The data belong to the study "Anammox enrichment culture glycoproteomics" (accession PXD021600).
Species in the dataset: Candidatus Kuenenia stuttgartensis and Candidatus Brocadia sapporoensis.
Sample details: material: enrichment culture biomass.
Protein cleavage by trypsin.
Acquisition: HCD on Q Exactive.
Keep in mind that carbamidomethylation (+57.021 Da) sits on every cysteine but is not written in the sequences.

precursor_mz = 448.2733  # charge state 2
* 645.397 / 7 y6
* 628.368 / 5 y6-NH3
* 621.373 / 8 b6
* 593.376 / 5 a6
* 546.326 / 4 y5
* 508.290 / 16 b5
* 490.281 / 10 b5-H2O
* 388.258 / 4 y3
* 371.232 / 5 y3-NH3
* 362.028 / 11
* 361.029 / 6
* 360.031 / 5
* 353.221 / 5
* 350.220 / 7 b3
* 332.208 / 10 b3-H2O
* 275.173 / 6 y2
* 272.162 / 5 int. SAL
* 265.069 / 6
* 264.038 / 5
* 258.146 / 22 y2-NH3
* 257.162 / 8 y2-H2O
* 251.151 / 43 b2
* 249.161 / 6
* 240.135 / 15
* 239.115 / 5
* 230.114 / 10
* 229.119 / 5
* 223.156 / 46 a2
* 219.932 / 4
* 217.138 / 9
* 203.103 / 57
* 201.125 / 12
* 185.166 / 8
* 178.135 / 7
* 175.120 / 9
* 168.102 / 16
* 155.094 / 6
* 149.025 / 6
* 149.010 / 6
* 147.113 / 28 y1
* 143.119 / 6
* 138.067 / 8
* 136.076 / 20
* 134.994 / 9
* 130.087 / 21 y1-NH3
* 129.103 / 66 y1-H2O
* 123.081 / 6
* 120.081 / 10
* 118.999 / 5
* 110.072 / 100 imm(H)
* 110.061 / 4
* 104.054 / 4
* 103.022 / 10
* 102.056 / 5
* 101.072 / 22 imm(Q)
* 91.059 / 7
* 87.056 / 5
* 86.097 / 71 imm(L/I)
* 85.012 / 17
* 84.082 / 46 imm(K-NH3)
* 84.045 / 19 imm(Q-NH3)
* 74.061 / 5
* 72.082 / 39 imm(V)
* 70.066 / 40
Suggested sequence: HLVSALQK
P(correct): 99%
PTMs: none
Intensity explained: 62%
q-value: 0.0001